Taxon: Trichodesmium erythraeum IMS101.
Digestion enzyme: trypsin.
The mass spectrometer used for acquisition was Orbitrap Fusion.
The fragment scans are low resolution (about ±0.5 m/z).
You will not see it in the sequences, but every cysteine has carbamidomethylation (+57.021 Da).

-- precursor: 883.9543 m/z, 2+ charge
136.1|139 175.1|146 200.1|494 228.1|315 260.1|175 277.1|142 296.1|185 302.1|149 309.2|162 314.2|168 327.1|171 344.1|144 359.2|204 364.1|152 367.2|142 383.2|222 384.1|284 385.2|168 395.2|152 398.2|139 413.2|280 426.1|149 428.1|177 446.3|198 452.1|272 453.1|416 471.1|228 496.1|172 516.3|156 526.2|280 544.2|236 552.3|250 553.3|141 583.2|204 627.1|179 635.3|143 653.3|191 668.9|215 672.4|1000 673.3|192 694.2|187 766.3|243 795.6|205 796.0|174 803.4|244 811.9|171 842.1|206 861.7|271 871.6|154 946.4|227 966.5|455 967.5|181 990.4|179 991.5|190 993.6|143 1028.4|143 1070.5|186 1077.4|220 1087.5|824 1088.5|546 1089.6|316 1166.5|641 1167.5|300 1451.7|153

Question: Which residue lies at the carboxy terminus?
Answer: Lysine, written K.

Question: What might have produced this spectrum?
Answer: QSQGSISIYMPESVIK (prob. 0.99)

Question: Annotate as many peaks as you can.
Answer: imm Y 136.1; y2 260.1; b3-NH3 327.1; b3 344.1; y3 359.2; b4-H2O 383.2; b4-NH3 384.1; y4 446.3; b5-NH3 471.1; b6-H2O 583.2; y6 672.4; y6 isotope 673.3; y7 803.4; b9-H2O 946.4; y8 966.5; y8 isotope 967.5; b10-H2O 1077.4; y10 1166.5; y10 isotope 1167.5

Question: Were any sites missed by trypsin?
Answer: Count: 0.

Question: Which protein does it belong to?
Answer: Exoribonuclease II (Tery_3730, Q10Y88), residues 420 to 435.